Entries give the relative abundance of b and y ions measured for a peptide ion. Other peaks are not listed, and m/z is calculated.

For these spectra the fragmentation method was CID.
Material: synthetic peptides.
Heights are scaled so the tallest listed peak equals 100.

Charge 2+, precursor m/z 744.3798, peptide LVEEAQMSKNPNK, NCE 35
213.1598 5 b2
261.1557 7 y2
342.2024 11 b3
344.1928 1 y6++
358.2085 64 y3
471.2449 12 b4
472.2514 60 y4
508.7577 1 b9++
509.2609 10 y9++
542.2820 15 b5
565.7792 6 b10++
573.7822 18 y10++
600.3464 21 y5
614.3055 2 b11++
638.3035 100 y11++
670.3406 36 b6
671.3270 14 b12++
687.3784 86 y6
687.8377 86 y12++
801.3811 35 b7
818.4189 66 y7
888.4131 17 b8
946.4775 44 y8
1016.5081 28 b9
1017.5146 75 y9
1130.5510 72 b10
1146.5571 23 y10
1227.6038 3 b11
1275.5997 30 y11
1341.6467 10 b12
1374.6682 1 y12

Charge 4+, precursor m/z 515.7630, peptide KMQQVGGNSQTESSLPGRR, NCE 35
162.4363 1 y4+++
166.1137 1 y2++
175.1190 3 y1
194.6043 1 b3++
194.6244 1 y3++
200.1310 1 y5+++
229.1416 2 y6+++
243.1508 3 y4++
258.6336 4 b4++
260.1427 3 b2
299.6928 2 y5++
301.1665 1 y8+++
308.1678 14 b5++
331.2201 1 y2
334.8491 2 y9+++
336.6785 8 b6++
343.2088 2 y6++
365.1892 3 b7++
377.5353 2 y10+++
386.7249 8 y7++
388.2013 8 b3
388.2415 8 y3
406.5460 12 y11+++
422.2107 7 b8++
444.5602 8 y12+++
451.2462 12 y8++
463.5674 3 y13+++
465.7267 14 b9++
482.5746 21 y14+++
485.2943 5 y4
501.7700 46 y9++
516.2599 1 b4
529.7560 8 b10++
558.2836 8 y16+++
565.7993 34 y10++
580.2798 7 b11++
598.3784 7 y5
609.3153 22 y11++
615.3283 15 b5
629.3110 3 b18+++
644.6499 8 y18+++
644.8011 4 b12++
666.3367 15 y12++
672.3497 8 b6
688.3171 2 b13++
694.8475 28 y13++
723.3582 100 y14++
729.3712 6 b7
772.4424 3 y7
772.8924 3 y15++
788.3752 1 b15++
843.4141 4 b8
865.4124 1 b17++
901.4850 1 y8
930.4462 1 b9
943.4629 1 b18++
1002.5327 1 y9
1058.5048 1 b10
1159.5525 1 b11
1217.6233 1 y11

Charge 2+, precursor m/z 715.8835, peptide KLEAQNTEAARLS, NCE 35
219.1339 1 y2
242.1863 7 b2
371.2289 11 b3
374.2034 1 y7++
375.2350 19 y3
393.2112 1 b7++
431.2249 1 y8++
442.2660 12 b4
446.2722 18 y4
493.2511 1 b9++
495.2542 1 y9++
517.3093 51 y5
528.7697 1 b10++
530.7727 1 y10++
570.3246 10 b5
595.2940 1 y11++
606.8202 79 b11++
646.3519 35 y6
651.8361 9 y12++
663.3622 100 b12++
684.3675 18 b6
747.3995 40 y7
785.4152 6 b7
861.4424 76 y8
914.4578 21 b8
985.4949 10 b9
989.5010 49 y9
1056.5320 16 b10
1060.5382 87 y10
1189.5808 87 y11
1212.6332 2 b11
1302.6648 55 y12
1325.7172 1 b12

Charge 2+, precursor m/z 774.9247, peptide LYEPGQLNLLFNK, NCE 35
261.1557 4 y2
277.1547 14 b2
406.1973 18 b3
408.2242 14 y3
431.2633 1 y7++
495.2926 1 y8++
503.2500 1 b4
521.3082 9 y4
523.8033 2 y9++
560.2715 1 b5
572.3297 98 y10++
634.3923 5 y5
636.8510 28 y11++
688.3301 5 b6
718.3826 3 y12++
748.4352 13 y6
801.4141 4 b7
861.5193 13 y7
915.4570 2 b8
989.5778 3 y8
1028.5411 5 b9
1046.5994 4 y9
1143.6521 100 y10
1272.6947 14 y11
1288.6936 6 b11
1402.7366 2 b12
1435.7579 1 y12